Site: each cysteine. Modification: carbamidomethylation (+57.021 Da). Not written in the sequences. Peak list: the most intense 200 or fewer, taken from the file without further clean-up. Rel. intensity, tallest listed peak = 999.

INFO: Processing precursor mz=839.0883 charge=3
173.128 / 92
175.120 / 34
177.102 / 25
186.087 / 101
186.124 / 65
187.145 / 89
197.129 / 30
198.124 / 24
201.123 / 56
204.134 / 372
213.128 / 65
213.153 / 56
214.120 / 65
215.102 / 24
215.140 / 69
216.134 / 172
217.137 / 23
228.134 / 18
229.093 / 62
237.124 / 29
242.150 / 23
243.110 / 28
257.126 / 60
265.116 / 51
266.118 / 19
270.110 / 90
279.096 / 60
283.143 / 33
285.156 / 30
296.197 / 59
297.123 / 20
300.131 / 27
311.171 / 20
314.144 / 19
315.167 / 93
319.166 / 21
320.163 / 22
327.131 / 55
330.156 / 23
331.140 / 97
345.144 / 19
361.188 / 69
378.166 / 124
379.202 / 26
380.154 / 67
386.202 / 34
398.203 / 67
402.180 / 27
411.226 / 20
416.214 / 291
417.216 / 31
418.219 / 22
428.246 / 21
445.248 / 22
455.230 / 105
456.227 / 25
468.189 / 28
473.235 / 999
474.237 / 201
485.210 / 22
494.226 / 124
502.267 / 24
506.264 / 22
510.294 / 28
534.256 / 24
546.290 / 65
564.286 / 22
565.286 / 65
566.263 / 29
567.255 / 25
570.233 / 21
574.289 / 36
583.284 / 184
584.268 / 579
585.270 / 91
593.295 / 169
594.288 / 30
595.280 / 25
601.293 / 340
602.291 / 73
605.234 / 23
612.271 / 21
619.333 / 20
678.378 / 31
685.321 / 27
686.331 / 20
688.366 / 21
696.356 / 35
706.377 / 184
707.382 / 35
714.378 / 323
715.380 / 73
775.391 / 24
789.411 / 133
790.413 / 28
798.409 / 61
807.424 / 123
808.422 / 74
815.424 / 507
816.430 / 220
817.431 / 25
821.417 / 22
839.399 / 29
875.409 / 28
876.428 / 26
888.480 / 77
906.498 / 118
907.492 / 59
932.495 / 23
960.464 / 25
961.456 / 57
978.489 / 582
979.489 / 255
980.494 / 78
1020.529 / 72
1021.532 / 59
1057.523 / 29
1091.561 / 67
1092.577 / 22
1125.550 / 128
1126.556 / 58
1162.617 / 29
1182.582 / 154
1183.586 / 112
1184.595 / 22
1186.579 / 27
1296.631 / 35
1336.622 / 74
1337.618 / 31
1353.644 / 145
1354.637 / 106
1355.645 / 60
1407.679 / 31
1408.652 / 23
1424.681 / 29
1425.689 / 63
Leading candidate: SKYDVLTVNAAGNGFYTIQGPDGK (99%)
Mods: none | Formula: C112H171N29O37 | Mass error: +1.6 ppm | Bonds covered: 21 of 23 | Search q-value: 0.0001 | Protein match: Fascin (DPMN_023724, A0A9D4LMM8) | Position in protein: 409-432 | Precursor neutral mass: 2514.243 Da
Labelled peaks:
- 204.134: y2
- 319.166: y3
- 416.214: y4
- 473.235: y5
- 237.124: y5++
- 601.293: y6
- 714.378: y7
- 815.424: y8
- 978.489: y9
- 1125.550: y10
- 1182.582: y11
- 1296.631: y12
- 1353.644: y13
- 1424.681: y14
- 216.134: b2
- 379.202: b3
- 494.226: b4
- 593.295: b5
- 706.377: b6
- 807.424: b7
- 906.498: b8
- 1020.529: b9
- 1091.561: b10
- 546.290: b10++
- 1162.617: b11
- 186.124: y2-H2O
- 398.203: y4-H2O
- 455.230: y5-H2O
- 583.284: y6-H2O
- 584.268: y6-NH3
- 798.409: y8-NH3
- 961.456: y9-NH3
- 1336.622: y13-NH3
- 198.124: b2-H2O
- 361.188: b3-H2O
- 688.366: b6-H2O
- 789.411: b7-H2O
- 888.480: b8-H2O
- 678.378: a6
- 173.128: TV-CO internal
- 186.087: NA internal
- 187.145: LT-CO internal
- 197.129: LT-H2O internal
- 201.123: TV internal
- 214.120: VN internal
- 215.102: DV internal
- 215.140: LT internal
- 229.093: GNG internal
- 242.150: IQ internal
- 243.110: AGN internal
- 257.126: NAA internal
- 265.116: YT internal
- 270.110: GPD internal
- 279.096: YD internal
- 285.156: VNA internal
- 300.131: AGNG internal
- 314.144: NAAG internal
- 315.167: TVN internal
- 327.131: GPDG internal
- 378.166: YDV internal
- 386.202: TVNA internal
- 506.264: KYDV internal
- 217.137: b2 iso1
- 266.118: YT internal iso1
- 417.216: y4 iso1
- 474.237: y5 iso1
- 585.270: y6-NH3 iso1
- 602.291: y6 iso1
- 707.382: b6 iso1
- 715.380: y7 iso1
- 790.413: b7-H2O iso1
- 808.422: b7 iso1
- 816.430: y8 iso1
- 817.431: y8 iso2
- 979.489: y9 iso1
- 980.494: y9 iso2
- 1021.532: b9 iso1
- 1126.556: y10 iso1
- 1183.586: y11 iso1
- 1184.595: y11 iso2
- 1337.618: y13-NH3 iso1
- 1354.637: y13 iso1
- 1355.645: y13 iso2

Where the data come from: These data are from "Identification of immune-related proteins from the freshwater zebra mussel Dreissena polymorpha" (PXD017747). Sample origin: Dreissena polymorpha. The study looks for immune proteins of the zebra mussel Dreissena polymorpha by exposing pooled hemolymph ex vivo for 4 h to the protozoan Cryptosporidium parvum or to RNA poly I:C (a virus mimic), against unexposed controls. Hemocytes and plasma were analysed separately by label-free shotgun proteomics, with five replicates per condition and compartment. Digestion protease: trypsin. The spectra were recorded on Q Exactive HF.